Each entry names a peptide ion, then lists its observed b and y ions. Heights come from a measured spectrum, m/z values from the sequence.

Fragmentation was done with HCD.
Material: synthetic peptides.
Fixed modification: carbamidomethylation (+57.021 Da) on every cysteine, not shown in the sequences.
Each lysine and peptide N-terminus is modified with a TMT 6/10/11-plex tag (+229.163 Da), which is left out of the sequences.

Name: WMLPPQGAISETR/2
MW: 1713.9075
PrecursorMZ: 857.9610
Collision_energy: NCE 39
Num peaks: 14
175.119 19 y1
276.167 34 y2
416.250 66 b1
479.751 6 y9++
528.278 6 y10++
547.290 100 b2
660.374 71 b3
733.384 10 y7
757.427 4 b4
958.495 17 y9
1039.560 7 b7
1055.548 94 y10
1168.632 18 y11
1299.673 18 y12

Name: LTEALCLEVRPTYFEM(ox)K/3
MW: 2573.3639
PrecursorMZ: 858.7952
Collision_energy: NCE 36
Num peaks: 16
343.254 100 b1
376.276 56 y1
444.302 33 b2
523.311 11 y2
573.345 67 b3
644.382 67 b4
707.900 67 b10++
708.381 78 y9++
757.466 78 b5
799.422 11 y4
917.496 56 b6
1026.537 44 b15++
1030.580 33 b7
1116.566 22 y16++
1159.623 100 b8
1258.691 22 b9

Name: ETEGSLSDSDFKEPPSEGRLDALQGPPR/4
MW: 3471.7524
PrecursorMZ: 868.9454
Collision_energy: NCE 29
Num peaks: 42
175.119 5 y1
359.213 14 b1
369.224 5 y3
426.246 7 y4
460.260 6 b2
554.305 6 y5
589.303 16 b3
590.333 55 y11++
646.325 7 b4
654.855 3 y12++
667.389 5 y6
692.718 6 y17+++
733.357 13 b5
738.426 34 y7
741.741 67 y18+++
746.897 5 y14++
795.423 100 y15++
809.094 46 y20+++
836.415 17 b19+++
846.441 15 b6
847.436 16 y21+++
853.453 14 y8
859.945 12 y16++
877.946 17 b12++
912.452 19 b21+++
933.473 8 b7
942.467 63 b13++
962.159 6 y25+++
966.537 15 y9
973.826 5 b23+++
1005.174 5 y26+++
1016.512 8 b24+++
1035.519 11 b25+++
1038.856 5 y27+++
1039.520 12 b15++
1048.500 35 b8
1100.221 12 b27+++
1112.108 5 y18++
1135.532 3 b9
1147.557 17 b17++
1250.559 40 b10
1397.627 4 b11

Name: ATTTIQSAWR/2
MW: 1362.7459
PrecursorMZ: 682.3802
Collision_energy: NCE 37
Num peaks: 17
175.119 100 y1
301.207 59 b1
361.198 16 y2
402.255 28 b2
432.235 13 y3
503.303 25 b3
519.267 15 y4
604.350 91 b4
647.326 14 y5
717.434 57 b5
760.410 15 y6
845.493 32 b6
861.458 16 y7
932.525 28 b7
962.505 17 y8
1003.562 18 b8
1063.553 32 y9

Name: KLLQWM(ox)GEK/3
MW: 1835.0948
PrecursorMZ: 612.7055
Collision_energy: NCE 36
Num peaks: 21
294.218 14 b1++
350.760 35 b2++
355.191 2 y4++
376.276 23 y1
407.302 68 b3++
471.331 100 b4++
505.318 8 y2
562.340 64 y3
564.371 36 b5++
587.428 12 b1
637.888 6 b6++
700.512 9 b2
709.375 10 y4
730.920 4 b8++
813.596 14 b3
895.455 8 y5
941.655 21 b4
1023.513 5 y6
1127.734 4 b5
1136.597 2 y7
1460.834 6 b8

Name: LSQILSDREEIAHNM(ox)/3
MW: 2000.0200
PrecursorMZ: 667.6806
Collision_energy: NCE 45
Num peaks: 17
166.053 24 y1
280.096 17 y2
343.254 34 b1
417.155 6 y3
430.286 27 b2
488.192 2 y4
558.345 60 b3
571.840 16 b8++
636.361 14 b9++
671.429 35 b4
700.883 100 b10++
757.425 31 b11++
784.513 16 b5
792.943 17 b12++
871.545 4 b6
986.572 11 b7
1400.758 4 b10